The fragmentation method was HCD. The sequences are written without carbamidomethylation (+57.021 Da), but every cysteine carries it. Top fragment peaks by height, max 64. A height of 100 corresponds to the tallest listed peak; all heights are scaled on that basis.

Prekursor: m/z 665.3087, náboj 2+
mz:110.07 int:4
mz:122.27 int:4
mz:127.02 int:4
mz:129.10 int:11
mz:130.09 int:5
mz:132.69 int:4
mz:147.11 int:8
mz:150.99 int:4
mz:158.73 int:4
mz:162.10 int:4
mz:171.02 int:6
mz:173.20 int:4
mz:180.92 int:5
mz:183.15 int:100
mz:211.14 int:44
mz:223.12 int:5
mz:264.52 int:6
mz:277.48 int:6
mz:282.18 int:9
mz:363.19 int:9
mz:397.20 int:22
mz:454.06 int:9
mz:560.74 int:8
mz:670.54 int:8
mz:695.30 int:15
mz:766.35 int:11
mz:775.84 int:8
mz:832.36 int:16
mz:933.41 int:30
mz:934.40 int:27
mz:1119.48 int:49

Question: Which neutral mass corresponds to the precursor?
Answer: With 1.00728 as the proton mass, (m/z − 1.00728) × 2 = 1328.603 Da.

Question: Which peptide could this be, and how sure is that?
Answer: PLADTHMNSSEK, 0.99

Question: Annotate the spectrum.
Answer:
m/z 183.15: a2
m/z 1119.48: y10
m/z 211.14: b2
m/z 933.41: y8
m/z 397.20: b4
m/z 832.36: y7
m/z 695.30: y6
m/z 766.35: b7
m/z 129.10: y1-H2O
m/z 363.19: y3
m/z 282.18: b3
m/z 147.11: y1
m/z 130.09: y1-NH3
m/z 110.07: H immonium

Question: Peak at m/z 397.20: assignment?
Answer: m/z 397.20 is labelled b4, which refers to the first 4 residues (PLAD), charge 1+.

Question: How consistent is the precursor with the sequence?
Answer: With a calculated m/z of 665.3088, the error comes to -0.2 ppm.

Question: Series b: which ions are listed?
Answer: b2, b3, b4 and b7.

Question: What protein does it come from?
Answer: Leucine-rich repeat-containing protein 42 (LRRC42, Q9Y546), residues 351 to 362.